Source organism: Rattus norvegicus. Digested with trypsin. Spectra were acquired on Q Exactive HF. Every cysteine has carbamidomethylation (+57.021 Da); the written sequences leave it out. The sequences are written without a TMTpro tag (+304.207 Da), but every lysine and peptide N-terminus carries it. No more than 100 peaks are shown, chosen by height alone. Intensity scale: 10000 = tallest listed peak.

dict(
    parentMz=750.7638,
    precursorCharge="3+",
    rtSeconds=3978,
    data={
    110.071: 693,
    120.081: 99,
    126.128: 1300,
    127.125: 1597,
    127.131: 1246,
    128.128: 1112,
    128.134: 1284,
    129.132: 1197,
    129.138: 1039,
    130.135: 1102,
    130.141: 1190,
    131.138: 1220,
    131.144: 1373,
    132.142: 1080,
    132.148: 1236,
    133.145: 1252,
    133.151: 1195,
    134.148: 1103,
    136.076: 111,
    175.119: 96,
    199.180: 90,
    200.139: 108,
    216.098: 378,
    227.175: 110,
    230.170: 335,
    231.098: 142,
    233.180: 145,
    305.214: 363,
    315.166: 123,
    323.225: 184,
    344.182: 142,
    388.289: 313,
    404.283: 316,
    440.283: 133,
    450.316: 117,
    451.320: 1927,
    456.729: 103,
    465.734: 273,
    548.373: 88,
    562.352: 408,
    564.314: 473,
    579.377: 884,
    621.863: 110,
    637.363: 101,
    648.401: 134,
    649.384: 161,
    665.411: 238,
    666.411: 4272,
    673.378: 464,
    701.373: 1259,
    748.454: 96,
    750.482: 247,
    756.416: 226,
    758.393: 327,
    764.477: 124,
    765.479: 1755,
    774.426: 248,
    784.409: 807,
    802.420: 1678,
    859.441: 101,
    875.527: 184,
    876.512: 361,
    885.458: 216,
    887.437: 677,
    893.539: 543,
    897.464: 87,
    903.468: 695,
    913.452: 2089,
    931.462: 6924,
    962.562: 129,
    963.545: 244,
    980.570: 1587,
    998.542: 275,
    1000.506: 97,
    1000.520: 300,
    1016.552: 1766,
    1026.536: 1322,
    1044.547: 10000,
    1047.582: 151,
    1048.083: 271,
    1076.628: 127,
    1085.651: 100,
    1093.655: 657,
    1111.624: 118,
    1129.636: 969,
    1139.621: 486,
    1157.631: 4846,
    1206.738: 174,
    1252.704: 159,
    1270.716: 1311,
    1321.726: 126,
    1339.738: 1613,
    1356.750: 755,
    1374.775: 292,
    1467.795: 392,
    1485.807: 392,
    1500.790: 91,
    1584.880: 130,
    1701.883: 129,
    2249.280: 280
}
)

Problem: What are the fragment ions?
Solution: 451.32 -> y1; 579.38 -> y2; 666.41 -> y3; 765.48 -> y4; 893.54 -> y5; 980.57 -> y6; 1093.66 -> y7; 1206.74 -> y8; 404.28 -> b1; 564.31 -> b2; 701.37 -> b3; 802.42 -> b4; 931.46 -> b5; 1044.55 -> b6; 1157.63 -> b7; 1270.72 -> b8; 1485.81 -> b10; 1584.88 -> b11; 562.35 -> y2-NH3; 648.40 -> y3-H2O; 649.38 -> y3-NH3; 748.45 -> y4-NH3; 875.53 -> y5-H2O; 876.51 -> y5-NH3; 962.56 -> y6-H2O; 963.55 -> y6-NH3; 1076.63 -> y7-NH3; 784.41 -> b4-H2O; 913.45 -> b5-H2O; 1026.54 -> b6-H2O; 1139.62 -> b7-H2O; 1252.70 -> b8-H2O; 1339.74 -> b9-H2O; 1467.80 -> b10-H2O; 673.38 -> a3; 774.43 -> a4; 903.47 -> a5; 1016.55 -> a6; 1129.64 -> a7; 199.18 -> int LL-CO; 216.10 -> int SQ; 227.18 -> int LL; 231.10 -> int TE; 315.17 -> int SQV; 344.18 -> int TEL; 110.07 -> imm. H; 305.21 -> whole tag; 126.13 -> reporter; 127.13 -> reporter; 127.13 -> reporter; 128.13 -> reporter; 128.13 -> reporter; 129.13 -> reporter; 129.14 -> reporter; 130.14 -> reporter; 130.14 -> reporter; 131.14 -> reporter; 131.14 -> reporter; 132.14 -> reporter; 132.15 -> reporter; 133.15 -> reporter; 133.15 -> reporter; 134.15 -> reporter

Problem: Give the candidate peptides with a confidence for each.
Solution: VCHTELLLSQVSQK
Probability correct: 0.99